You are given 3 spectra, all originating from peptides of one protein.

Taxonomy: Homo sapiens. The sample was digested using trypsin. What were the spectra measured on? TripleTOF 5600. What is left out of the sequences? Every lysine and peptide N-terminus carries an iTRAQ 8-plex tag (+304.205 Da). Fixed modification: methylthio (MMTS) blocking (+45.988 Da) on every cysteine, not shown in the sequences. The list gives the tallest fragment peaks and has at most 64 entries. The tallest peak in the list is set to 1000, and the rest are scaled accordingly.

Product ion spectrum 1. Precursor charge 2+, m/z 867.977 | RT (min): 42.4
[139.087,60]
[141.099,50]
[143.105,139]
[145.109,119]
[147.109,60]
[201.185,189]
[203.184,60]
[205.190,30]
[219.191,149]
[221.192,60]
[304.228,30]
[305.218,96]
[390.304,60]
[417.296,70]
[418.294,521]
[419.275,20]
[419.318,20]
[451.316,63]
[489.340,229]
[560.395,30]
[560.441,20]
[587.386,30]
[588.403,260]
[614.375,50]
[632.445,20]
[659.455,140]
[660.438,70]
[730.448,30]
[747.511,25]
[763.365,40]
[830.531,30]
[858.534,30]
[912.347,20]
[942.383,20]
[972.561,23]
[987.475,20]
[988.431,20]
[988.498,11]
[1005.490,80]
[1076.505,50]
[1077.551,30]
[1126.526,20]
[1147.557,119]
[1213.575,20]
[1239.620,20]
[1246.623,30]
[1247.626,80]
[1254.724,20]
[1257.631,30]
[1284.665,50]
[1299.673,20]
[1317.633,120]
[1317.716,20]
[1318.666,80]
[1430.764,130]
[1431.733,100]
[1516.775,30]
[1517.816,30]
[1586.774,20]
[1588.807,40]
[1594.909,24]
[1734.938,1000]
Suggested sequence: IAVAAQNCYK
Posterior probability: 0.99
Fragment assignments:
* 1734.938 = precursor
* 418.294 = b1
* 588.403 = b3
* 489.340 = b2
* 1317.633 = y9
* 1147.557 = y7
* 1005.490 = y5
* 451.316 = y1
* 390.304 = a1
* 614.375 = y2
* 1076.505 = y6
* 763.365 = y3
* 830.531 = a6
* 858.534 = b6
* 1246.623 = y8
* 972.561 = b7

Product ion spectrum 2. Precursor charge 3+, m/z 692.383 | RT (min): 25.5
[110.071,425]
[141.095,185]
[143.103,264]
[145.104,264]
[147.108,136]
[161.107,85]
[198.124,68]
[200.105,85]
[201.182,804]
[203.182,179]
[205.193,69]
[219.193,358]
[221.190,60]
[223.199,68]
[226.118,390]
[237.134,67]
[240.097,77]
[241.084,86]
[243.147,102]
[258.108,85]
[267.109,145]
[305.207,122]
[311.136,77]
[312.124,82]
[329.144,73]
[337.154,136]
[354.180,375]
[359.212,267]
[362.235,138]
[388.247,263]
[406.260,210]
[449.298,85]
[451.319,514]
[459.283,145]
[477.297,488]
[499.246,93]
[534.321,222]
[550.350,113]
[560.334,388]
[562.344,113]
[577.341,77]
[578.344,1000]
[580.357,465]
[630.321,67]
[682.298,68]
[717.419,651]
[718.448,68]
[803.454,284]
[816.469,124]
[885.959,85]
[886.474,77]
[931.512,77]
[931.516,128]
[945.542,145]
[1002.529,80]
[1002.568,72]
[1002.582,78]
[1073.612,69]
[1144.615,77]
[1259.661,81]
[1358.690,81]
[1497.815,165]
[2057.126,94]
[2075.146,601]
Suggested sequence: TATPQQAQEVHEK
Posterior probability: 0.99
Fragment assignments:
* 578.344 = b3
* 717.419 = y3
* 2075.146 = precursor
* 451.319 = y1
* 477.297 = b2
* 580.357 = y2
* 110.071 = Imm-H
* 226.118 = int. PQ
* 560.334 = b3-H2O
* 354.180 = int. PQQ
* 803.454 = b5
* 359.212 = y3++
* 406.260 = b1
* 1497.815 = y10
* 267.109 = int. HE
* 459.283 = b2-H2O
* 945.542 = y5
* 931.516 = b6
* 550.350 = a3
* 562.344 = y2-H2O
* 200.105 = int. QA
* 258.108 = int. QE
* 449.298 = a2
* 1259.661 = b9
* 311.136 = int. AQE-H2O
* 240.097 = int. QE-H2O
* 1144.615 = y7
* 329.144 = int. AQE
* 1002.568 = b7
* 198.124 = int. PQ-CO
* 237.134 = int. VH

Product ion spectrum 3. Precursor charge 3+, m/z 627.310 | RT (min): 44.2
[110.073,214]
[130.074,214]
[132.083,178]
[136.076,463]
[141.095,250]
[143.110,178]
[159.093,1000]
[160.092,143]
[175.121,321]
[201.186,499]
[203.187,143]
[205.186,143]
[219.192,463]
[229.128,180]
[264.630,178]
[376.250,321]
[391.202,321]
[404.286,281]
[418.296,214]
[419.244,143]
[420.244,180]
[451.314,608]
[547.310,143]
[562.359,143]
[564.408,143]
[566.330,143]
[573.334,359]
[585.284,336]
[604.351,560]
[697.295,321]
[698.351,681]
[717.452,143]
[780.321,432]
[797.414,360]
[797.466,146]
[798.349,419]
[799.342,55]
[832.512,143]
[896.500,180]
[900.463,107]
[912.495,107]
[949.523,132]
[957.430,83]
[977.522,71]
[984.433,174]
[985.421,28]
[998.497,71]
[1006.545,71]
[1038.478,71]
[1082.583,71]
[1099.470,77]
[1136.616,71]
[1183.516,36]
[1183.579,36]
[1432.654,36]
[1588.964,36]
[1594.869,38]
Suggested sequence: DCGATWVVLGHSER
Posterior probability: 0.99
Fragment assignments:
* 159.093 = Imm-W
* 698.351 = y6
* 780.321 = b5-H2O
* 798.349 = b5
* 797.414 = y7
* 585.284 = y5
* 175.121 = y1
* 391.202 = y3
* 697.295 = b4
* 110.073 = Imm-H
* 420.244 = b1
* 896.500 = y8
* 264.630 = y4++
* 984.433 = b6
* 1082.583 = y9

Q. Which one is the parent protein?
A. Triosephosphate isomerase (TPI1, P60174).

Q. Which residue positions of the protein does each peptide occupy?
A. IAVAAQNCYK (60-69), DCGATWVVLGHSER (86-99), TATPQQAQEVHEK (176-188).

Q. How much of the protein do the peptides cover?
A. 15% of the sequence (37 out of 249 residues).